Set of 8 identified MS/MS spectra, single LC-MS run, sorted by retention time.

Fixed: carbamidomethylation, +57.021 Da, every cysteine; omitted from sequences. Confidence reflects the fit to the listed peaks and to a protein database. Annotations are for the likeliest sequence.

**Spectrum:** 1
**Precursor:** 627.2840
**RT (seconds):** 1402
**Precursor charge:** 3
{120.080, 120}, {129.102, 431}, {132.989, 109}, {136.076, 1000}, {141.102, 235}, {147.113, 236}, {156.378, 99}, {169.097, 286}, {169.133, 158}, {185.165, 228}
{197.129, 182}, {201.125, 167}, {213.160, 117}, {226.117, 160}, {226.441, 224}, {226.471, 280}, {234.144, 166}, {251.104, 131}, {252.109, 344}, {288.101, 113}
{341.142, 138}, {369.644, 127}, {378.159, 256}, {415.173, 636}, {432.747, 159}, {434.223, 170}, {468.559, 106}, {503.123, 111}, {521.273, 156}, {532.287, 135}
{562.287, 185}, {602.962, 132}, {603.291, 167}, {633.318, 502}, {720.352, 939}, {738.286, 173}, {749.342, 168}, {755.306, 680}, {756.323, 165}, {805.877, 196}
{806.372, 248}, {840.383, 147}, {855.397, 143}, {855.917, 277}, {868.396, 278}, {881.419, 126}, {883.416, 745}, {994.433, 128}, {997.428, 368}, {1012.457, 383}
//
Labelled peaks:
147.113 y(1) +K
234.144 y(2) +S
434.223 y(4) +EA
562.287 y(5) +Q
633.318 y(6) +A
720.352 y(7) +S
883.416 y(8) +Y
1012.457 y(9) +E
252.109 b(2) +NH
415.173 b(3) +Y
755.306 b(6) +PQD
378.159 b(6) 2+
868.396 b(7) +L
997.428 b(8) +E
129.102 y(1)-H2O
994.433 y(9)-H2O
805.877 y(14)-H2O 2+
806.372 y(14)-NH3 2+
738.286 b(6)-NH3
369.644 b(6)-NH3 2+
226.117 internal PQ
251.104 internal YS
341.142 internal PQD
136.076 Y immonium
Peptide: NHYPQDLEYSAQEASK, 99%
Mass error: -4.4 ppm; Residues the ladder does not order: N1-H2, P4-D6, E13-A14

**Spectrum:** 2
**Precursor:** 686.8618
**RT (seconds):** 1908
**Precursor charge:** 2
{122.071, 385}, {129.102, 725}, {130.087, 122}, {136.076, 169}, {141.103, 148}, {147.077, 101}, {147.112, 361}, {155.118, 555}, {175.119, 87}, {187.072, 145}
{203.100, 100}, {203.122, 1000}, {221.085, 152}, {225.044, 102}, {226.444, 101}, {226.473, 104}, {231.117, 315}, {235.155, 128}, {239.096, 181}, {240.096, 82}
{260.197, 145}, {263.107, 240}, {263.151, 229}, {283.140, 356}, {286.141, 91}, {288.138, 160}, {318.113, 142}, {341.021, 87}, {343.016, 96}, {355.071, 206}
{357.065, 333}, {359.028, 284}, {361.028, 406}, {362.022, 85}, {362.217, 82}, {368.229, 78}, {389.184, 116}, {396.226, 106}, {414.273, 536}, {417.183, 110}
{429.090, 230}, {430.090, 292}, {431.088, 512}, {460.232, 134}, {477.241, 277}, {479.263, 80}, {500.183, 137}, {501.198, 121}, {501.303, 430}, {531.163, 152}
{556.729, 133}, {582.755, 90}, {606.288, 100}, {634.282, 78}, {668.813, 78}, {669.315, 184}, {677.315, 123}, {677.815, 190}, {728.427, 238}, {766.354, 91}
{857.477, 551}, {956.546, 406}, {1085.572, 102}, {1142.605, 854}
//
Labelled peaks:
147.112 y(1) +K
260.197 y(2) +L
414.273 y(4) +PG
501.303 y(5) +S
728.427 y(7) +NI
857.477 y(8) +E
956.546 y(9) +V
1085.572 y(10) +E
1142.605 y(11) +G
231.117 b(2) +VM
288.138 b(3) +G
417.183 b(4) +E
129.102 y(1)-H2O
130.087 y(1)-NH3
203.122 a(2)
389.184 a(4)
286.141 internal GEV
318.113 internal MGE
Peptide: VMGEVENISPGLK, 99%
Mass error: +1.6 ppm; Residues the ladder does not order: V1-M2, N7-I8, P10-G11

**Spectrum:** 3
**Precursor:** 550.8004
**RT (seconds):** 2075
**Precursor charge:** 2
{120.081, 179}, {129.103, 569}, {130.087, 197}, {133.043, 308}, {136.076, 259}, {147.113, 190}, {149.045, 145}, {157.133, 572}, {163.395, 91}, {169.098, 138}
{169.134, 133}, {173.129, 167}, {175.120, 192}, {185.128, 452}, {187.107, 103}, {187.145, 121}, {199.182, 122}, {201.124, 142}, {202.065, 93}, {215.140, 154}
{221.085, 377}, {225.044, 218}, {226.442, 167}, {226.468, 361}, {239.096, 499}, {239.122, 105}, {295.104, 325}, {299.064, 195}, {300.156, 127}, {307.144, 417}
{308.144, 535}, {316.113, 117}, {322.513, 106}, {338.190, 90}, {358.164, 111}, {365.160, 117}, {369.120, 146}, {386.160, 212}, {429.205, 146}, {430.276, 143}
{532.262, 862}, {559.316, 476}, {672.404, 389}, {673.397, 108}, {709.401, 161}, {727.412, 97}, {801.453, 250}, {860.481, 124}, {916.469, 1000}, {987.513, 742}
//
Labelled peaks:
175.120 y(1) +R
430.276 y(4) +AAL
559.316 y(5) +E
672.404 y(6) +I
801.453 y(7) +E
916.469 y(8) +D
987.513 y(9) +A
185.128 b(2) +IA
300.156 b(3) +D
429.205 b(4) +E
157.133 a(2)
316.113 internal ADE
Peptide: IADEIEAALR, 99%
Mass error: -1.0 ppm; Residues the ladder does not order: A7-L9

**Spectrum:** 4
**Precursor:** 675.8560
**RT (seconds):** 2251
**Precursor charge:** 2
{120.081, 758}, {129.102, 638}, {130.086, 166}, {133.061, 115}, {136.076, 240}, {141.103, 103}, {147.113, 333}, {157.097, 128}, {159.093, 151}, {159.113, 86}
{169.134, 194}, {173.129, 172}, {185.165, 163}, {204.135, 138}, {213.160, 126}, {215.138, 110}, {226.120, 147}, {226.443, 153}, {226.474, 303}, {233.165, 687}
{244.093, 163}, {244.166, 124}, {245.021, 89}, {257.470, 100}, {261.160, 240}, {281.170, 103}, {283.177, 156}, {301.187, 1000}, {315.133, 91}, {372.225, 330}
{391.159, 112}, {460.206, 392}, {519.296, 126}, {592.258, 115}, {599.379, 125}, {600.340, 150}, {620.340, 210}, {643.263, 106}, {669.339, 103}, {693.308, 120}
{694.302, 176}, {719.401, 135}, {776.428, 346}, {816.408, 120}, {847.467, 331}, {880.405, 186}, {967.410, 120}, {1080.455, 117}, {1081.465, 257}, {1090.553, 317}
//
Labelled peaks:
147.113 y(1) +K
204.135 y(2) +G
301.187 y(3) +P
372.225 y(4) +A
519.296 y(5) +F
620.340 y(6) +T
776.428 y(8) +GV
847.467 y(9) +A
1090.553 y(11) +DQ
261.160 b(2) +LF
129.102 y(1)-H2O
130.086 y(1)-NH3
283.177 y(3)-H2O
233.165 a(2)
157.097 internal GV
226.120 internal APG
244.093 internal DQ
391.159 internal FDQ
120.081 F immonium
Peptide: LFDQAGVTFAPGK, 99%
Mass error: -0.4 ppm; Residues the ladder does not order: L1-F2, D3-Q4, G6-V7

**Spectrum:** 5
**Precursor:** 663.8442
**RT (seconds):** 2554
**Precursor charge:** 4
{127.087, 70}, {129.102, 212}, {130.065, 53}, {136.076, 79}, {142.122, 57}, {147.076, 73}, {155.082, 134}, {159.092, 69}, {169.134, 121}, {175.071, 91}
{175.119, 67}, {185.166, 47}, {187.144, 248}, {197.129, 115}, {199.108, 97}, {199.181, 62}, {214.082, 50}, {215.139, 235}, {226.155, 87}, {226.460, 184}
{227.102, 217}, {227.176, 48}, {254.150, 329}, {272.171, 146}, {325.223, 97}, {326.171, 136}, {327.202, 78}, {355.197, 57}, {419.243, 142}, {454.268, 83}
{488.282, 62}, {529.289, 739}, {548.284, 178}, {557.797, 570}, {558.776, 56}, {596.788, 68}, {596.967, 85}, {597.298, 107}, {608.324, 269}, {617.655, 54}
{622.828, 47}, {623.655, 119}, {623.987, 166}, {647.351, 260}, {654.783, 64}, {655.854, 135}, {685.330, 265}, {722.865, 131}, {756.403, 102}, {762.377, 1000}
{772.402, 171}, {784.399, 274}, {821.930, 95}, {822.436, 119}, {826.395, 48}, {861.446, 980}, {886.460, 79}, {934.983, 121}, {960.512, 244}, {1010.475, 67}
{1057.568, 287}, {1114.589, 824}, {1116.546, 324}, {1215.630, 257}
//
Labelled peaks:
175.119 y(1) +R
488.282 y(4) +EAL
1116.546 y(10)
558.776 y(10) 2+
622.828 y(11) 2+ +K
722.865 y(13) 2+ +AE
772.402 y(14) 2+ +V
821.930 y(15) 2+ +V
548.284 y(15) 3+
886.460 y(16) 2+ +E
934.983 y(17) 2+ +P
623.655 y(17) 3+
685.330 b(6)
784.399 b(7) +V
756.403 a(7)
136.076 Y immonium
623.987 y(17) 3+ isotope
822.436 y(15) 2+ isotope
Peptide: HYDLVGVPEVVAEKPTEDSVEALR, 90%
Mass error: +1.3 ppm; Residues the ladder does not order: H1-G6, A12-E13, P15-V20, E21-L23

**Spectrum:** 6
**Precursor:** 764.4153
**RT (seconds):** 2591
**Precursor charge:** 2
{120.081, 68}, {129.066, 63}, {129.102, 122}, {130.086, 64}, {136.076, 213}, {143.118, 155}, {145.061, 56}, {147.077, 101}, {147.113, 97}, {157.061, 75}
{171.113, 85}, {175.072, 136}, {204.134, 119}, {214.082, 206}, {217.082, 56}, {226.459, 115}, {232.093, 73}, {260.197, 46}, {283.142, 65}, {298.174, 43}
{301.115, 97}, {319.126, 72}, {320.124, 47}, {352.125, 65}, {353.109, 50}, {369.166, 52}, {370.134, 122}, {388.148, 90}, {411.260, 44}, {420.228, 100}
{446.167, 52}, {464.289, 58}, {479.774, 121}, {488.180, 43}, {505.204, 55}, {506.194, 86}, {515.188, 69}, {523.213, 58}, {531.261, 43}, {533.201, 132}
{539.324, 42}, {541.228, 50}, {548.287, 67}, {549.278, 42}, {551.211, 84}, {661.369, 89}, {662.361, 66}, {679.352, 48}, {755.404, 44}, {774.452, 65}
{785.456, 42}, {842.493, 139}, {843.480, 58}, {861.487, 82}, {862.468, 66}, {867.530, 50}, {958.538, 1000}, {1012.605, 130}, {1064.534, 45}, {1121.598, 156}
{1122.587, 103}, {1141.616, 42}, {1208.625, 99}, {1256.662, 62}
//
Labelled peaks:
147.113 y(1) +K
204.134 y(2) +G
464.289 y(4) +FL
785.456 y(7) +AHL
842.493 y(8) +G
1012.605 y(10) +GL
1141.616 y(11) +E
1256.662 y(12) +D
679.352 y(13) 2+ +T
171.113 b(2) +GL
1064.534 b(11)
129.102 y(1)-H2O
130.086 y(1)-NH3
143.118 a(2)
755.404 precursor-H2O 2+
120.081 F immonium
Peptide: GLTDEGLGAHLFLGK, 99%
Mass error: +4.4 ppm; Residues the ladder does not order: G1-L2, G6-L7, A9-L11, F12-L13
Probable second peptide in the scan: SSGSSYPSLLQCLK (2+, m/z 763.88): b(2) 175.072, b(3) 232.093, y(2) 260.197, b(4) 319.126, y(3) 420.228, y(4) 548.287, y(5) 661.369, y(6) 774.452, y(7) 861.487, y(8) 958.538, y(9) 1121.598, y(10) 1208.625

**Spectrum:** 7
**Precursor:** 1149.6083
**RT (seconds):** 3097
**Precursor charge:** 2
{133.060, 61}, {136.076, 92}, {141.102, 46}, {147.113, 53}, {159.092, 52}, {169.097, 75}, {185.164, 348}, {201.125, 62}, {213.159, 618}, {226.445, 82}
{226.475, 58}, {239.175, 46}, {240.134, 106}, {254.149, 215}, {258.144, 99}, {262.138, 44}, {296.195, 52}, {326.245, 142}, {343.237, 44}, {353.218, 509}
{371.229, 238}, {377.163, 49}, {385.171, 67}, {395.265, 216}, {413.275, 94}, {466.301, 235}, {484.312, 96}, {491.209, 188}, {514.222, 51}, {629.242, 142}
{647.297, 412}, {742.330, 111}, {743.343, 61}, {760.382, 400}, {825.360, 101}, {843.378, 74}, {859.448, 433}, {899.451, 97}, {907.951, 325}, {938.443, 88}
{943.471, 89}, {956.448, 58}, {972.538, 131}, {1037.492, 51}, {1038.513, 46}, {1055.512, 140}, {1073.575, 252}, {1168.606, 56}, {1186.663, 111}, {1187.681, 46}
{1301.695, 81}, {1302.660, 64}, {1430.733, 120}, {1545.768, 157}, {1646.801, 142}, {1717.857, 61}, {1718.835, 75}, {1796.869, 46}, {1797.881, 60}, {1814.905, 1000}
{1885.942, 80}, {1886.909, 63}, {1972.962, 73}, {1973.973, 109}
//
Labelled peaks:
147.113 y(1) +K
262.138 y(2) +D
377.163 y(3) +D
491.209 y(4) +N
647.297 y(6) +GV
760.382 y(7) +L
859.448 y(8) +V
972.538 y(9) +I
1073.575 y(10) +T
1186.663 y(11) +I
1301.695 y(12) +D
1430.733 y(13) +E
1545.768 y(14) +D
1646.801 y(15) +T
1717.857 y(16) +A
1814.905 y(17) +P
907.951 y(17) 2+
1885.942 y(18) +A
943.471 y(18) 2+
1972.962 y(19) +S
213.159 b(2) +VI
326.245 b(3) +I
413.275 b(4) +S
484.312 b(5) +A
1796.869 y(17)-H2O
1797.881 y(17)-NH3
395.265 b(4)-H2O
466.301 b(5)-H2O
185.164 a(2)
141.102 internal AP-CO
169.097 internal AP
201.125 internal IS
240.134 internal APA
385.171 internal PATD
629.242 internal PATDED
1973.973 y(19) isotope
Peptide: VIISAPATDEDITIVLGVNDDK, 99%
Mass error: +0.8 ppm; Residues the ladder does not order: V1-I2, G17-V18

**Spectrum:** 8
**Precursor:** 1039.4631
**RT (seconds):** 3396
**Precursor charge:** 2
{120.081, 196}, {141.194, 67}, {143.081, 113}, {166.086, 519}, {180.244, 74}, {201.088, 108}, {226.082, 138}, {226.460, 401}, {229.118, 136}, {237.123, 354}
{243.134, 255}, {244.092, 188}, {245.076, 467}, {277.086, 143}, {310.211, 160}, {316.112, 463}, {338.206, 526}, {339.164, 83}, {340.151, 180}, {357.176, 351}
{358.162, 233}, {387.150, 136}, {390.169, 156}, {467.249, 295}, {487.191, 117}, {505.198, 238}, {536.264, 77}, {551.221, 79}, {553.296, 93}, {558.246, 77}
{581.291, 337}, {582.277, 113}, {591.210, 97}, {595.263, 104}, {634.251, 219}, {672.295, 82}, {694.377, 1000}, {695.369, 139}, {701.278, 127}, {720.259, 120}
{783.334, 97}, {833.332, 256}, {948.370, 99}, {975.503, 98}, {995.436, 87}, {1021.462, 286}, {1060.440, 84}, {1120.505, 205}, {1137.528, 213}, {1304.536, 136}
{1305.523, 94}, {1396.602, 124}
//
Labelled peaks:
166.086 y(1) +F
237.123 y(2) +A
338.206 b(3) +(-17.03)-QII
467.249 b(4) +E
581.291 b(5) +N
694.377 b(6) +L
1120.505 b(10)-NH3
1396.602 b(12)-NH3
310.211 a(3)
553.296 a(5)
316.112 internal DEA
339.164 internal IEN-H2O
340.151 internal ELD-H2O
357.176 internal IEN
358.162 internal ELD
387.150 internal DEAA
390.169 internal M(+15.99)EL
505.198 internal M(+15.99)ELD
120.081 F immonium
Peptide: (-17.03)-QIIENLDNDVM(+15.99)ELDEAAF, 90%
Mass error: -3.9 ppm; Residues the ladder does not order: Q1-I3, D7-A16

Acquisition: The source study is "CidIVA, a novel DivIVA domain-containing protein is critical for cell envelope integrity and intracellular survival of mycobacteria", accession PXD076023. Sample details: organism: Mycobacterium smegmatis; material: cell lysate immunoprecipitate; treatment: anti-FLAG pull-down; time: 12 h growth. The digestion used trypsin. These are HCD spectra acquired on orbitrap.